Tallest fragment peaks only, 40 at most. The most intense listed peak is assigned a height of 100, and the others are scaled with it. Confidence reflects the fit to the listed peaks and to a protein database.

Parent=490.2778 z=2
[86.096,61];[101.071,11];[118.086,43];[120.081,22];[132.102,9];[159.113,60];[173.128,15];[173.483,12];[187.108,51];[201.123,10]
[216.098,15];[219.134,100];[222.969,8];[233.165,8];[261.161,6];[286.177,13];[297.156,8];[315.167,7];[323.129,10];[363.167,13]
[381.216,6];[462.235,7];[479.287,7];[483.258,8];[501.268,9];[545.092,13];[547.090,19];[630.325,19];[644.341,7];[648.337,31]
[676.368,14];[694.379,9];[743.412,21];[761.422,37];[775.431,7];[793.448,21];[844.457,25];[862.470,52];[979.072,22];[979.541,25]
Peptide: SVVSQFITV, 0.99
Modifications: none | Formula: C45H74N10O14 | Calculated monoisotopic mass: 978.5386 Da | Mass error: +2.5 ppm | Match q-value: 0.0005 | Protein: Disheveled-associated activator of morphogenesis 1 (DAAM1, Q9Y4D1) | Position in protein: 926-934 | Protein's organism: Homo sapiens
Peak identities: 86.096 = imm. L/I; 101.071 = imm. Q; 118.086 = y1; 120.081 = imm. F; 159.113 = a2; 187.108 = b2; 201.123 = y2-H2O; 216.098 = int(SQ); 219.134 = y2; 233.165 = int(FI-CO); 261.161 = int(FI); 286.177 = b3; 297.156 = int(VSQ-H2O); 315.167 = int(VSQ); 363.167 = int(SQF); 462.235 = int(VSQF); 479.287 = y4; 483.258 = b5-H2O; 501.268 = b5; 630.325 = b6-H2O; 648.337 = b6; 676.368 = y6-H2O; 694.379 = y6; 743.412 = b7-H2O; 761.422 = b7; 775.431 = y7-H2O; 793.448 = y7; 844.457 = b8-H2O; 862.470 = b8; 979.541 = precursor

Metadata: Source organism: Homo sapiens. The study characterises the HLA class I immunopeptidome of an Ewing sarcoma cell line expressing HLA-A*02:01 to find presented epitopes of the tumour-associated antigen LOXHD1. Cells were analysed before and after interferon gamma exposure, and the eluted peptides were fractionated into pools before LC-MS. Digestion protocol: none (no protease). Mass spectrometer: Orbitrap Fusion.